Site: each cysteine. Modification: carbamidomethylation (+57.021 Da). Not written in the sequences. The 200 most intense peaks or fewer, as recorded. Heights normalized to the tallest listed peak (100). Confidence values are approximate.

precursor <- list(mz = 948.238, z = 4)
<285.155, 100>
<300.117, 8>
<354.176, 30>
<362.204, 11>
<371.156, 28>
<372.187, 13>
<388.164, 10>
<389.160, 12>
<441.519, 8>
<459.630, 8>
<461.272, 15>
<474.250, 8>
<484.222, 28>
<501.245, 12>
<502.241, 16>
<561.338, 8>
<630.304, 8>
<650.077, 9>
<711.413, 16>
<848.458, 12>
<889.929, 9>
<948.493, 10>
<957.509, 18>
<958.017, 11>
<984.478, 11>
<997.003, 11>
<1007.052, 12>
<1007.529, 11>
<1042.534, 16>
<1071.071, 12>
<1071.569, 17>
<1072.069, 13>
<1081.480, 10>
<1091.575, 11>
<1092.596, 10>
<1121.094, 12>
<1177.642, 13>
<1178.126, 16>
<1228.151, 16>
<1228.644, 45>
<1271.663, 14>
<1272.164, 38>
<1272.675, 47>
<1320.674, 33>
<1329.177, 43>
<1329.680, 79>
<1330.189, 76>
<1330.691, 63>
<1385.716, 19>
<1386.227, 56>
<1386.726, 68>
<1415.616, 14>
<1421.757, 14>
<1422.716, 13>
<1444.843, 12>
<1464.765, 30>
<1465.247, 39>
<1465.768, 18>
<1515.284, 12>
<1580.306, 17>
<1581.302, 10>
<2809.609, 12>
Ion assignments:
285.155 b3
354.176 b4-H2O
362.204 y3
372.187 b4
461.272 y4
501.245 b5-H2O
711.413 y6
1071.071 y18++
1071.569 y18++ isotope
1072.069 y18++ 2nd isotope
1177.642 y20++
1228.151 y21++
1271.663 y22++
1272.164 y22++ isotope
1272.675 y22++ 2nd isotope
1320.674 y23-NH3++
1329.177 y23++
1329.680 y23++ isotope
1330.189 y23++ 2nd isotope
1330.691 y23++ 3rd isotope
1385.716 y24++
1386.227 y24++ isotope
1386.726 y24++ 2nd isotope
1464.765 y26++
1515.284 y27++
Interpretation: NGLSFIETSALDSTNVEVAFHNILTEIYHIVSQK
Reliability: 90%
Modifications: none
Molecular formula: C170H265N43O55
Explained intensity: 62%
Backbone bonds with an ion: 13 of 33
Order not fixed by the main ion series: N1-L3, F5-E7, S9-A10, N15-V16, E17-Y28, H29-I30, S32-K34

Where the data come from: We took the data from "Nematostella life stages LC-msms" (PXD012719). Biological source: Nematostella vectensis. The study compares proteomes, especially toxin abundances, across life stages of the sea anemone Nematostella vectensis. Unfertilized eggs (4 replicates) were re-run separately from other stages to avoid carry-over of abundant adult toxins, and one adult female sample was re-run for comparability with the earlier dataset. Digest: trypsin. Mass spectrometer Q Exactive, fragmentation HCD.